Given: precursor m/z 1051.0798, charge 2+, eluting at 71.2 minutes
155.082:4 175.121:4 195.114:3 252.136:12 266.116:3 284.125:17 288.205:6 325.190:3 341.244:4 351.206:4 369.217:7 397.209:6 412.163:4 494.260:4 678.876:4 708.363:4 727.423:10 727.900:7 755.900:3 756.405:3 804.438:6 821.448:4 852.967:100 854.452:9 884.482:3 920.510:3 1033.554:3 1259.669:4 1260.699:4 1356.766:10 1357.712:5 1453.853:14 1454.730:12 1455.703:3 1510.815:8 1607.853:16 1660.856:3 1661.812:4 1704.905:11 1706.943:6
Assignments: 175.121 is y1 +R; 288.205 is y2 +L; 708.363 is y5 +YQE; 821.448 is y6 +I; 920.510 is y7 +V; 1356.766 is y11; 678.876 is y11++; 1510.815 is y13 +GP; 1607.853 is y14 +P; 804.438 is y14++; 1704.905 is y15 +P; 852.967 is y15++; 284.125 is b3 +(fo)-TGP; 397.209 is b4 +L; 494.260 is b5 +P; 266.116 is b3-H2O; 155.082 is int. GP; 195.114 is int. PP
Candidate: (fo)-TGPLPPGPPPEIVIYQELR
Confidence: highly likely
Modifications: formylation on the N-terminus; Chemical formula: C98H153N23O28; Error: +9.3 ppm; Bond coverage: 10 of 18; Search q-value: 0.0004; Organism: Homo sapiens; Precursor neutral mass: 2100.145 Da

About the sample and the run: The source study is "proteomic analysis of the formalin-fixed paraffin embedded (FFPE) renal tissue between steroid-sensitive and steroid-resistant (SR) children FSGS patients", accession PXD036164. This sample is of Homo sapiens origin. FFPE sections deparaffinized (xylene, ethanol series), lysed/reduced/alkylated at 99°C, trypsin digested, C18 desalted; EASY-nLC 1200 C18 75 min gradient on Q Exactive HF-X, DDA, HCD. Sample details: material: kidney biopsy, formalin-fixed paraffin-embedded; clinical group: focal segmental glomerulosclerosis (children). Digested with trypsin. Fragmentation was carried out by HCD.